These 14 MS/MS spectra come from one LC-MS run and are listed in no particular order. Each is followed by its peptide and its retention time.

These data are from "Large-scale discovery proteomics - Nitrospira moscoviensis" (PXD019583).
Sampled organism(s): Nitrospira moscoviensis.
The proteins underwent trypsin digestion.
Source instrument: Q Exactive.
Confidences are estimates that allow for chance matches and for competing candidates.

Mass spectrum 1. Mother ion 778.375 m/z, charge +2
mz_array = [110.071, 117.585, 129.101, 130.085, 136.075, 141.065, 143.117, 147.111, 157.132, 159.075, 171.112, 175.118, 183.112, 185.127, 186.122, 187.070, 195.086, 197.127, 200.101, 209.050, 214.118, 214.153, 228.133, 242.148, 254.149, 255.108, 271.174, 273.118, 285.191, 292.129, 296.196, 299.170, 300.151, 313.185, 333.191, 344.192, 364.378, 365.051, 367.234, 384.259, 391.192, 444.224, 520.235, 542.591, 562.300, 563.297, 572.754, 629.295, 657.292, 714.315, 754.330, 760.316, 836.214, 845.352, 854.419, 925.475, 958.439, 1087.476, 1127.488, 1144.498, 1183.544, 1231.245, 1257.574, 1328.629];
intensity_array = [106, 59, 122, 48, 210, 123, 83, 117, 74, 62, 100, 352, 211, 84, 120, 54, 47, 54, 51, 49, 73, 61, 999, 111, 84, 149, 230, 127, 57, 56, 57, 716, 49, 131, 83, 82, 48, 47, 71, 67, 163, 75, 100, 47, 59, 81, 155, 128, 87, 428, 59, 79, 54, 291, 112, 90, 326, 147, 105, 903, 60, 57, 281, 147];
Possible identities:
* GAVAIGELMGHESER	99%
Matched peaks: y1 = 175.12, y3 = 391.19, y4 = 520.24, y5 = 657.29, y6 = 714.32, y7 = 845.35, y8 = 958.44, y9 = 1087.48, y10 = 1144.50, y10^2 = 572.75, y11 = 1257.57, y11^2 = 629.30, y12 = 1328.63, b3 = 228.13, b4 = 299.17, a4 = 271.17, int. AV-CO = 143.12, int. AI-CO = 157.13, int. GE-CO = 159.08, int. AV = 171.11, int. AI = 185.13, int. GE = 187.07, int. GH = 195.09, int. AVA = 242.15, imm(H) = 110.07
Eluted at 48.4 min

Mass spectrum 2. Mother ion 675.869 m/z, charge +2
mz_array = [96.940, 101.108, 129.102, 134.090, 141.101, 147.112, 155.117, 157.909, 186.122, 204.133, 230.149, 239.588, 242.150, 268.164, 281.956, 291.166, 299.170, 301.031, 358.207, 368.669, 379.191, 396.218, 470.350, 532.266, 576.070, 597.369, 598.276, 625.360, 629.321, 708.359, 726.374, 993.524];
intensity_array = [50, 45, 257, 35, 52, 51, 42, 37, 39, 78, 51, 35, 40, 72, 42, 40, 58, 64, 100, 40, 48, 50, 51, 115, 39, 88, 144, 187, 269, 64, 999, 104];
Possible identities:
* KTGAPAVPPPSGSGK	99%
Matched peaks: y1 = 147.11, y2 = 204.13, y3 = 291.17, y6 = 532.27, y7 = 629.32, y8 = 726.37, y11 = 993.52, b2 = 230.15, b4 = 358.21, b7 = 625.36, y1-H2O = 129.10, y2-H2O = 186.12, y8-H2O = 708.36, a1 = 101.11, a7 = 597.37, int. PAV = 268.16
Eluted at 10.9 min

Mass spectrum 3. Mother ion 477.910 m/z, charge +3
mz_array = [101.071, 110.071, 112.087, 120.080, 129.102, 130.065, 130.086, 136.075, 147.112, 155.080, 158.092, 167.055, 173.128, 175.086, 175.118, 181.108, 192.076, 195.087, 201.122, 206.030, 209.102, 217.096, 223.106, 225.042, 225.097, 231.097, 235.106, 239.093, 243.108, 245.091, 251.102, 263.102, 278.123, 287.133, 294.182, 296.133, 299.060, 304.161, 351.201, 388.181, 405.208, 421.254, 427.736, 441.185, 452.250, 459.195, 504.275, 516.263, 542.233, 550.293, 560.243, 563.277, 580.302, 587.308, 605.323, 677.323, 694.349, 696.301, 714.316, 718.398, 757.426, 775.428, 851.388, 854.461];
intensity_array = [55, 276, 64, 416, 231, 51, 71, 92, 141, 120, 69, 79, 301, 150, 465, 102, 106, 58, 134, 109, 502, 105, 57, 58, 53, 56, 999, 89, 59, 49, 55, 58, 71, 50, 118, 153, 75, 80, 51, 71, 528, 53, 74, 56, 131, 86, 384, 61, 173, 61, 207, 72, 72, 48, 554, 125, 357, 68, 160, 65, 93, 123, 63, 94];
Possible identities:
* AHSYTPGLTVTER	99%
Matched peaks: y1 = 175.12, y2 = 304.16, y3 = 405.21, y4 = 504.28, y5 = 605.32, y7 = 775.43, b2 = 209.10, b3 = 296.13, b4 = 459.20, b5 = 560.24, b7 = 714.32, y1-NH3 = 158.09, y2-NH3 = 287.13, y3-NH3 = 388.18, y5-H2O = 587.31, y8-H2O = 854.46, y8-H2O^2 = 427.74, b3-H2O = 278.12, b4-H2O = 441.19, b5-H2O = 542.23, b7-H2O = 696.30, a2 = 181.11, int. PG = 155.08, int. TV-CO = 173.13, int. TV = 201.12, int. SY-CO = 223.11, int. HS = 225.10, int. TE = 231.10, int. SY = 251.10, imm(H) = 110.07, imm(R-NH3) = 112.09, imm(Y) = 136.08
Eluted at 32.1 min

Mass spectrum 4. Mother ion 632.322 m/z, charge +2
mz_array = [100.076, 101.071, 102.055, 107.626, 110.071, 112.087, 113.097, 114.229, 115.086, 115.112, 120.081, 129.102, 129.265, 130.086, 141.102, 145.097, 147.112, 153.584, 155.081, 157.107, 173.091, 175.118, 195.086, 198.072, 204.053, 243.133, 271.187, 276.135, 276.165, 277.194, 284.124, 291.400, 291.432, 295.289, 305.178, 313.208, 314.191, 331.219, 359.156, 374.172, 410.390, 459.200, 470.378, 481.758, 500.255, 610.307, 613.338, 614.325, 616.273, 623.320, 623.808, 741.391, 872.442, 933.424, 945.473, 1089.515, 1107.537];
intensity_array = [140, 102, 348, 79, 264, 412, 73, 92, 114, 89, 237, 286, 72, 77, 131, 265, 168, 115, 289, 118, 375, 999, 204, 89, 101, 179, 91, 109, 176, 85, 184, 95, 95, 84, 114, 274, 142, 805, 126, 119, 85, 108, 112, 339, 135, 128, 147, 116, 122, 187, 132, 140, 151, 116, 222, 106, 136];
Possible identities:
* ATEGFQIADRR	98%
Matched peaks: y1 = 175.12, y2 = 331.22, y8^2 = 481.76, b2 = 173.09, b4 = 359.16, b9 = 933.42, b10 = 1089.52, y1-H2O = 157.11, y2-H2O = 313.21, y2-NH3 = 314.19, y4-NH3 = 500.26, y5-NH3 = 613.34, y6-NH3 = 741.39, y8-NH3 = 945.47, b2-H2O = 155.08, b3-H2O = 284.12, b6-H2O = 616.27, a2 = 145.10, parent-H2O^2 = 623.32, parent-NH3^2 = 623.81, int. FQ = 276.14, imm(Q) = 101.07, imm(E) = 102.06, imm(R-NH3) = 112.09, imm(F) = 120.08
Eluted at 27.4 min

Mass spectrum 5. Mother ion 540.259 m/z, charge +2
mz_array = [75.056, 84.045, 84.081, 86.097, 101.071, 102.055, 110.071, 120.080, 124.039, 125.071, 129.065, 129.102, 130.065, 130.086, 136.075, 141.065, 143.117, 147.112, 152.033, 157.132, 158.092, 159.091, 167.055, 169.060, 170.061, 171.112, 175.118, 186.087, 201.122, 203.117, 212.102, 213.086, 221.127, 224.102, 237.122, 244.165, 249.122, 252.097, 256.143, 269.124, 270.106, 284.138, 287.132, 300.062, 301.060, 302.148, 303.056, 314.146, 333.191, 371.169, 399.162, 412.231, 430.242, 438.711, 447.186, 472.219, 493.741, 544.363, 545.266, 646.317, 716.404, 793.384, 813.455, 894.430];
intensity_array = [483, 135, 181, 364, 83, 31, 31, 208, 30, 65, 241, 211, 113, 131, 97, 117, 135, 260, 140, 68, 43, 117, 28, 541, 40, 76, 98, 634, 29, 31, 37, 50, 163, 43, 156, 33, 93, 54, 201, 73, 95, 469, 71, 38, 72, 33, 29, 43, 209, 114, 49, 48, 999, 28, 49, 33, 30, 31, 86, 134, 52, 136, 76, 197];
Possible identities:
* GQTFTDPWK	99%
Matched peaks: y1 = 147.11, y2 = 333.19, y3 = 430.24, y4 = 545.27, y5 = 646.32, y6 = 793.38, y7 = 894.43, b2 = 186.09, b3 = 287.13, y1-H2O = 129.10, y1-NH3 = 130.09, y3-H2O = 412.23, y7-H2O^2 = 438.71, b2-NH3 = 169.06, b3-H2O = 269.12, b3-NH3 = 270.11, a2 = 158.09, int. DP = 213.09, int. TF-CO = 221.13, int. TF = 249.12, int. PW-CO = 256.14, int. PW = 284.14, int. DPW = 399.16, imm(Q-NH3) = 84.05, imm(K-NH3) = 84.08, imm(Q) = 101.07, imm(F) = 120.08, imm(W) = 159.09
Eluted at 49.2 min

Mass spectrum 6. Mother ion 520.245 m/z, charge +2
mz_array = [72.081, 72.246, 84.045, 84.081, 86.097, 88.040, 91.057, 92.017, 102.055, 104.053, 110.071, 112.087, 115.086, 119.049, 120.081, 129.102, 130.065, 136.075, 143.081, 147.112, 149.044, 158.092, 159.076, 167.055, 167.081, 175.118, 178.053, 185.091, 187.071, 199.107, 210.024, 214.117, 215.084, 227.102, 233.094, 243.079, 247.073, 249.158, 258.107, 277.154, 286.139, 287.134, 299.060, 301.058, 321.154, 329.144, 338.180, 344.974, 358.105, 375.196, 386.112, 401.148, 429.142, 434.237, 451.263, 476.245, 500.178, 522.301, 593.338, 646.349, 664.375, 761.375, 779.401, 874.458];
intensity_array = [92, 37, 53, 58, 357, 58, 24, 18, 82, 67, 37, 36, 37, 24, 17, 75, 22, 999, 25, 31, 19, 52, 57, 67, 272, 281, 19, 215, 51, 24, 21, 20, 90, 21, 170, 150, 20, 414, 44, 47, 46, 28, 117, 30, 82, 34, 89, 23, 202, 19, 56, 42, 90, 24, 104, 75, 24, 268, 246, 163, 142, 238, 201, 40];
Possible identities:
* EMDAAALYR	99%
Matched peaks: y1 = 175.12, y2 = 338.18, y3 = 451.26, y4 = 522.30, y5 = 593.34, y6 = 664.38, y7 = 779.40, y1-NH3 = 158.09, y2-NH3 = 321.15, y3-NH3 = 434.24, b2-H2O = 243.08, b3-H2O = 358.11, b4-H2O = 429.14, b5-H2O = 500.18, a1 = 102.06, a2 = 233.09, int. AA-CO = 115.09, int. AA = 143.08, int. DA-CO = 159.08, int. DA = 187.07, int. AAA = 214.12, int. MD = 247.07, int. DAA = 258.11, int. DAAA = 329.14, imm(E-H2O) = 84.05, imm(L/I) = 86.10, imm(D) = 88.04, imm(M) = 104.05, imm(R-NH3) = 112.09, imm(Y) = 136.08
Looks chimeric with: YLDGLTAER, charge 2, m/z 519.26; its peaks: b2 = 277.15, y3 = 375.20, y4 = 476.25, y6 = 646.35, y7 = 761.38, y8 = 874.46
Eluted at 42.6 min

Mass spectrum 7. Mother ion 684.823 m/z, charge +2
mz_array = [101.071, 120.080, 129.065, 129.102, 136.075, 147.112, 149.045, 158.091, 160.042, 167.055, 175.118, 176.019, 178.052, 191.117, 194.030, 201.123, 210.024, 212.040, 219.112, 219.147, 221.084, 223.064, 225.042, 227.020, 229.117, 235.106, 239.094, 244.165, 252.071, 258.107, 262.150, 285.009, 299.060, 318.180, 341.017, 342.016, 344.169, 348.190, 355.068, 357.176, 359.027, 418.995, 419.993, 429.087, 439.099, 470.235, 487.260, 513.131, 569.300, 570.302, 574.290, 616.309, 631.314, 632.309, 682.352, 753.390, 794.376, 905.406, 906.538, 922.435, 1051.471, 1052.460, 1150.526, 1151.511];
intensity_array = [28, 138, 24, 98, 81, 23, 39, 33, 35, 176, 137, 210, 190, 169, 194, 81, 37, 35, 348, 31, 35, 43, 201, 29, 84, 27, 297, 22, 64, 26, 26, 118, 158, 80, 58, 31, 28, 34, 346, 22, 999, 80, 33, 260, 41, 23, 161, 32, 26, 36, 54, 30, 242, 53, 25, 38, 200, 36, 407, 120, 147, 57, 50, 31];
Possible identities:
* AFVEQYGSPQSR	90%
Matched peaks: y1 = 175.12, y2 = 262.15, y4 = 487.26, y5 = 574.29, y6 = 631.31, y7 = 794.38, y8 = 922.44, y9 = 1051.47, b2 = 219.11, b3 = 318.18, y1-NH3 = 158.09, y4-NH3 = 470.24, y8-NH3 = 905.41, a2 = 191.12, int. VEQ = 357.18, imm(Q) = 101.07, imm(F) = 120.08, imm(Y) = 136.08
Eluted at 35.9 min

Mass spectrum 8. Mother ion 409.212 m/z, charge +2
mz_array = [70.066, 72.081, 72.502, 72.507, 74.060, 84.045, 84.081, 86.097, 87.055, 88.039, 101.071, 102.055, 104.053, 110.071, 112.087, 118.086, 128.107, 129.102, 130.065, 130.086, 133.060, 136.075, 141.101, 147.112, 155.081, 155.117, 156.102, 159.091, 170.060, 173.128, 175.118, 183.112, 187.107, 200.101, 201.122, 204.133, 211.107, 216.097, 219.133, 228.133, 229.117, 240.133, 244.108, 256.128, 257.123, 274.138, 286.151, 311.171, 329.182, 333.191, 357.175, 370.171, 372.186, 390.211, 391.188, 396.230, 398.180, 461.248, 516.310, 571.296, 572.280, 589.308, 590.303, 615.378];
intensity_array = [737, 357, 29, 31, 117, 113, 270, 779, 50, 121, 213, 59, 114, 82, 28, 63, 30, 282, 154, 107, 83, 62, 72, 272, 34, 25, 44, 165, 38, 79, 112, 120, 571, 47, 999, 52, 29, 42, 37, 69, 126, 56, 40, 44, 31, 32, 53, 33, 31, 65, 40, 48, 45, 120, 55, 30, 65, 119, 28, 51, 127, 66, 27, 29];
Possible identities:
* DLQAGWK	99%
Matched peaks: y1 = 147.11, y2 = 333.19, y3 = 390.21, y4 = 461.25, y5 = 589.31, b2 = 229.12, b3 = 357.18, y1-H2O = 129.10, y1-NH3 = 130.09, y5-NH3 = 572.28, b2-H2O = 211.11, a1 = 88.04, a2 = 201.12, a3 = 329.18, int. QAG = 257.12, imm(Q-NH3) = 84.05, imm(K-NH3) = 84.08, imm(L/I) = 86.10, imm(Q) = 101.07, imm(W) = 159.09
Eluted at 31.6 min

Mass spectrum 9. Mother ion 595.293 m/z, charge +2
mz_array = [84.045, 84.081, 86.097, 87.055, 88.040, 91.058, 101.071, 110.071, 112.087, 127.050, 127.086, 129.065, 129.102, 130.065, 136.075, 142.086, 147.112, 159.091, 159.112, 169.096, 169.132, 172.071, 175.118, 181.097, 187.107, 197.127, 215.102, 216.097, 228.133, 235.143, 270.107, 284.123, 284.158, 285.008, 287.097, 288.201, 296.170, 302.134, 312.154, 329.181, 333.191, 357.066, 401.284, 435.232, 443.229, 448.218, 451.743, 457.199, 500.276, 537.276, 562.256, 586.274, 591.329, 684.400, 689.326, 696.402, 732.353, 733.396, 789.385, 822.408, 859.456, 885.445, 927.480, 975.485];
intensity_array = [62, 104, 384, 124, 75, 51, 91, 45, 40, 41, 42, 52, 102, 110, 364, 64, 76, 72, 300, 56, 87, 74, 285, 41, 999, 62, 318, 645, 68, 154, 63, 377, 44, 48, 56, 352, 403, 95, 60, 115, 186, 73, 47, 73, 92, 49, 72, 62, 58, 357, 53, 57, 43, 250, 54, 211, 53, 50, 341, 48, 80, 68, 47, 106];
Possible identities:
* DVSVGGINDWK	99%
Matched peaks: y1 = 147.11, y2 = 333.19, y3 = 448.22, y4 = 562.26, y7 = 789.39, y9 = 975.49, b2 = 215.10, b3 = 302.13, y1-H2O = 129.10, b3-H2O = 284.12, a1 = 88.04, a2 = 187.11, int. GGI = 228.13, imm(K-NH3) = 84.08, imm(L/I) = 86.10, imm(N) = 87.06, imm(W) = 159.09
Eluted at 57.6 min

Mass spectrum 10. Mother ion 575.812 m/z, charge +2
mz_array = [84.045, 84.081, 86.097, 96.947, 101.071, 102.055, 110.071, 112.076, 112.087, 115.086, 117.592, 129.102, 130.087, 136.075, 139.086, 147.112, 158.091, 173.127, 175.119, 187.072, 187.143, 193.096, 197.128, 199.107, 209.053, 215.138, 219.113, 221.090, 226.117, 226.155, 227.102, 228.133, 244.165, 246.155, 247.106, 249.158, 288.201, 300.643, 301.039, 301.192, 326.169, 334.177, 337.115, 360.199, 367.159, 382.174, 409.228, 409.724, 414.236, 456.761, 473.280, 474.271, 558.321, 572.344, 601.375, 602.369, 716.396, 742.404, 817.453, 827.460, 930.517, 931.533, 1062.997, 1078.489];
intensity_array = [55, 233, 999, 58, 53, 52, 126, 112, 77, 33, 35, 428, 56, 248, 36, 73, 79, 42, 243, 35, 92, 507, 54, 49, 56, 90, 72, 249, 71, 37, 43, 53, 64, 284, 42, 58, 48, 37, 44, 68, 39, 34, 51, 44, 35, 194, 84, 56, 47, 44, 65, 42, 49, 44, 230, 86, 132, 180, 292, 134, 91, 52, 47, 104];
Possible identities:
* GYITDKLNAR	99%
Matched peaks: y1 = 175.12, y2 = 246.16, y3 = 360.20, y4 = 473.28, y5 = 601.38, y5^2 = 301.19, y6 = 716.40, y7 = 817.45, y7^2 = 409.23, b2 = 221.09, b3 = 334.18, y1-NH3 = 158.09, y8-H2O^2 = 456.76, a2 = 193.10, int. IT-CO = 187.14, int. IT-H2O = 197.13, int. IT = 215.14, int. LN = 228.13, imm(K-NH3) = 84.08, imm(L/I) = 86.10, imm(R-NH3) = 112.09, imm(Y) = 136.08
Eluted at 32.7 min

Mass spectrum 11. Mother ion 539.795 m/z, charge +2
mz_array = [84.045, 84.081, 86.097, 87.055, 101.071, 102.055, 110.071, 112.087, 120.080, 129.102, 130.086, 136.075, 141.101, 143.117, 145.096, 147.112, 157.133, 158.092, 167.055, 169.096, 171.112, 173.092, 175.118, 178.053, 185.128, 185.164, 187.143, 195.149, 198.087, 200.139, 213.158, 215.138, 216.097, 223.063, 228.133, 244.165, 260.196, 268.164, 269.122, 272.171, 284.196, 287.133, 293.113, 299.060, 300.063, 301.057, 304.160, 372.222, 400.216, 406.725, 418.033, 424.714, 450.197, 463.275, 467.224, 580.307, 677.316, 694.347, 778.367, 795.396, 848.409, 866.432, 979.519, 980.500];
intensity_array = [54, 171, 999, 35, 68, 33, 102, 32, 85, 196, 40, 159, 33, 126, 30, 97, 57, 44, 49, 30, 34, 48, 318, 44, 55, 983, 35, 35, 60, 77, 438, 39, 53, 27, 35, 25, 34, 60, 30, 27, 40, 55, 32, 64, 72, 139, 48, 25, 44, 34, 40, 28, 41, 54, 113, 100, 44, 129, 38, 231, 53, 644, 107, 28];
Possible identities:
* VLATNLYER	99%
Matched peaks: y1 = 175.12, y2 = 304.16, y3 = 467.22, y4 = 580.31, y5 = 694.35, y6 = 795.40, y7 = 866.43, y8 = 979.52, b2 = 213.16, b3 = 284.20, y1-NH3 = 158.09, y2-NH3 = 287.13, y3-NH3 = 450.20, y5-NH3 = 677.32, y6-NH3 = 778.37, y7-H2O^2 = 424.71, b2-H2O = 195.15, a2 = 185.16, int. AT-CO = 145.10, int. LA-CO = 157.13, int. AT = 173.09, int. LA = 185.13, int. TN-H2O = 198.09, int. NL-CO = 200.14, int. TN = 216.10, int. NL = 228.13, int. YE = 293.11, int. LATN = 400.22, imm(E-H2O) = 84.05, imm(L/I) = 86.10, imm(N) = 87.06, imm(E) = 102.06, imm(R-NH3) = 112.09, imm(Y) = 136.08
Eluted at 38.4 min

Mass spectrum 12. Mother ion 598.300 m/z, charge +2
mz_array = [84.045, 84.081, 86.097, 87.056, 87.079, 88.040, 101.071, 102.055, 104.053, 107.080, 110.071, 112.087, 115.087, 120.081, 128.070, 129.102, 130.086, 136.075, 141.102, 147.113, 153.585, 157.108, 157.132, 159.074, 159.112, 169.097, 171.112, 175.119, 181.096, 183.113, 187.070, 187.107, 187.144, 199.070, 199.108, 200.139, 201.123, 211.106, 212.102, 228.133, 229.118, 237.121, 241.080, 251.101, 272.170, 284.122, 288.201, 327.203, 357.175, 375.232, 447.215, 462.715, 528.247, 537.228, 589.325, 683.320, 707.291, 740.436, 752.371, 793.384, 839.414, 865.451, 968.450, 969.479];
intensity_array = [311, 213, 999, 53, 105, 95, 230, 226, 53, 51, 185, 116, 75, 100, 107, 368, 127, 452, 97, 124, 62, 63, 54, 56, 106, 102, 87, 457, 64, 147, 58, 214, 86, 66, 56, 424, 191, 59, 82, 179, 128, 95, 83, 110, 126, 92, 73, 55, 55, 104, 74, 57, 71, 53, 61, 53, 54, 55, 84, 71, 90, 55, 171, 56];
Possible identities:
* NLESYVDVTR	98%
Matched peaks: y1 = 175.12, y3 = 375.23, y5 = 589.33, y7 = 839.41, y8 = 968.45, b2 = 228.13, b3 = 357.18, y1-H2O = 157.11, b2-NH3 = 211.11, a1 = 87.06, a2 = 200.14, imm(E-H2O) = 84.05, imm(L/I) = 86.10, imm(D) = 88.04, imm(E) = 102.06, imm(R-NH3) = 112.09, imm(Y) = 136.08
Eluted at 53.1 min

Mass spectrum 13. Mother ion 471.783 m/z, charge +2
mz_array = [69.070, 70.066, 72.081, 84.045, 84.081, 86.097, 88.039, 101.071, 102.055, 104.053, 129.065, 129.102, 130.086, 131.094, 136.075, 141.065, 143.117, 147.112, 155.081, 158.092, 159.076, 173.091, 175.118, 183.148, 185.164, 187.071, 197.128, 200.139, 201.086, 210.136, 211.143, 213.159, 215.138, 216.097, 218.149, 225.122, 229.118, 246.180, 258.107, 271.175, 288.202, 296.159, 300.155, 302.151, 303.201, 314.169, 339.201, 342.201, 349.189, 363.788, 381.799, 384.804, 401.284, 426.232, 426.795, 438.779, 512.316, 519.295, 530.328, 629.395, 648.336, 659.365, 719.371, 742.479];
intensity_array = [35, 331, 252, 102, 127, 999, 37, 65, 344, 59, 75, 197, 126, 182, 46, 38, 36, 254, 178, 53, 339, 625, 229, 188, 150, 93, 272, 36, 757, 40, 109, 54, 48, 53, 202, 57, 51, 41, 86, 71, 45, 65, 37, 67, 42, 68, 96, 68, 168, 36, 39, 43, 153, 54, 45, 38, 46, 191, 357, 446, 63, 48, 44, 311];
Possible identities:
* AEIVELLR	99%
Matched peaks: y1 = 175.12, y2 = 288.20, y3 = 401.28, y4 = 530.33, y5 = 629.40, y6 = 742.48, b2 = 201.09, b3 = 314.17, y1-NH3 = 158.09, y2-NH3 = 271.18, y4-H2O = 512.32, b3-H2O = 296.16, a2 = 173.09, int. IV-CO = 185.16, int. IV = 213.16, int. VE = 229.12, int. EIV = 342.20, imm(V) = 72.08, imm(E-H2O) = 84.05, imm(L/I) = 86.10, imm(E) = 102.06
Eluted at 55.9 min

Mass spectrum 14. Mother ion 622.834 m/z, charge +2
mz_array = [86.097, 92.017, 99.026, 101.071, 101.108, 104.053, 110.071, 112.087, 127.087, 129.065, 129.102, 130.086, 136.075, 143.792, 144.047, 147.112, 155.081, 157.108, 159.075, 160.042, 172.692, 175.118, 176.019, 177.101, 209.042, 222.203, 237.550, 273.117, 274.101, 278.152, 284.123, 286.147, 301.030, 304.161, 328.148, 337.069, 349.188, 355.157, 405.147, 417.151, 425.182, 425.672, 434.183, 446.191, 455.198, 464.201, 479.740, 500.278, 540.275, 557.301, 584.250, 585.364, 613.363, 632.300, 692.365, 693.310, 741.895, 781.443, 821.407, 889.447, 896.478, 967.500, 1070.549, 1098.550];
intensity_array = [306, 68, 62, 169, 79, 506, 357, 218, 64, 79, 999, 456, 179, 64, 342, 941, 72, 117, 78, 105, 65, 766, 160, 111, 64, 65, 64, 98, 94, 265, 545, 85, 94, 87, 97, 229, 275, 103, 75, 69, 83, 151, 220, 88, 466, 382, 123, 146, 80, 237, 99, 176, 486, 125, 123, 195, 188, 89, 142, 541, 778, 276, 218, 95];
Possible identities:
* RIETIPADAMK	99%
Matched peaks: y1 = 147.11, y2 = 278.15, y3 = 349.19, y6 = 632.30, b4 = 500.28, b5 = 613.36, b7 = 781.44, b8 = 896.48, b9 = 967.50, b10 = 1098.55, y1-H2O = 129.10, y1-NH3 = 130.09, y10-H2O = 1070.55, a5 = 585.36, int. PAD = 284.12, int. PADA = 355.16, imm(L/I) = 86.10, imm(K) = 101.11, imm(M) = 104.05, imm(R-NH3) = 112.09
Eluted at 30.2 min